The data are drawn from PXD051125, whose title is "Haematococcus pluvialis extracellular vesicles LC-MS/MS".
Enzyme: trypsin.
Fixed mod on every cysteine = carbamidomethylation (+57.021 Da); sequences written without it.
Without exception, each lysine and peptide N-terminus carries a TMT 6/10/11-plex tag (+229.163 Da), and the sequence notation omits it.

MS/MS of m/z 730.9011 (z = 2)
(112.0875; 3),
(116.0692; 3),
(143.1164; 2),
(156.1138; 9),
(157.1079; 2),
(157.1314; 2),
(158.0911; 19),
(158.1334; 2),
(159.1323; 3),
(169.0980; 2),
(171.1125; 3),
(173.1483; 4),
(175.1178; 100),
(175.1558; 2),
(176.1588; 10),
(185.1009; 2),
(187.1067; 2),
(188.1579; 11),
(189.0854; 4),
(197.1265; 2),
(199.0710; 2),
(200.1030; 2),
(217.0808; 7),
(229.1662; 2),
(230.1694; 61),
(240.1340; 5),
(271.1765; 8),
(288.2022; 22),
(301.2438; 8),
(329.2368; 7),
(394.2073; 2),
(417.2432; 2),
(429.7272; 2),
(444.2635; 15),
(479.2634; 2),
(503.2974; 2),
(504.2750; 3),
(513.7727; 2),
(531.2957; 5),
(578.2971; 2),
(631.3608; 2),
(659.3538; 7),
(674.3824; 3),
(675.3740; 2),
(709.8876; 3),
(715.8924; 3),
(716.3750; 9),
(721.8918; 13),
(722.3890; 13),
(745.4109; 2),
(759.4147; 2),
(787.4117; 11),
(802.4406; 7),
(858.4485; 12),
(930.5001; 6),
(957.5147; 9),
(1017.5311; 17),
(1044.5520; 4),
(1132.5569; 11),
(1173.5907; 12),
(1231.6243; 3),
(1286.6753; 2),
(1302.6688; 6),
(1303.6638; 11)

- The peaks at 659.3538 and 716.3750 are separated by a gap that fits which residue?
  With a residue mass of 57.0215, glycine (G) matches the gap of 57.0212.

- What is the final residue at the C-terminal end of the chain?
  R = arginine.

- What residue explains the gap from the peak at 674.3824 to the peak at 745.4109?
  Between the peaks lies a gap of 71.0285, matching alanine (A), for which the residue mass is 71.0371.

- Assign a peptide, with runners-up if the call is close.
  VDSQGAAVSELR
Estimated confidence: confident, 99%
Alternative assignments: n/a

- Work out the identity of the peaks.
  112.0875 -> imm(R-NH3); 143.1164 -> internal-AV-CO; 157.1079 -> y1-H2O; 158.0911 -> y1-NH3; 169.0980 -> internal-VS-H2O; 171.1125 -> internal-AV; 175.1178 -> y1; 187.1067 -> internal-VS; 189.0854 -> internal-SE-CO; 199.0710 -> internal-SE-H2O; 200.1030 -> internal-GAA; 217.0808 -> internal-SE; 230.1694 -> cleaved tag; 271.1765 -> y2-NH3; 288.2022 -> y2; 301.2438 -> a1; 329.2368 -> b1; 417.2432 -> y3; 444.2635 -> b2; 503.2974 -> a3; 504.2750 -> y4; 531.2957 -> b3; 631.3608 -> a4; 659.3538 -> b4; 674.3824 -> y6; 716.3750 -> b5; 721.8918 -> precursor-H2O++; 722.3890 -> precursor-NH3++; 745.4109 -> y7; 759.4147 -> a6; 787.4117 -> b6; 802.4406 -> y8; 858.4485 -> b7; 930.5001 -> y9; 957.5147 -> b8; 1017.5311 -> y10; 1044.5520 -> b9; 1132.5569 -> y11; 1173.5907 -> b10; 1286.6753 -> b11

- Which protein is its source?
  Cell division control 48-like protein B (HaLaN_30849, A0A6A0AG91, Haematococcus lacustris), residues 180 to 191.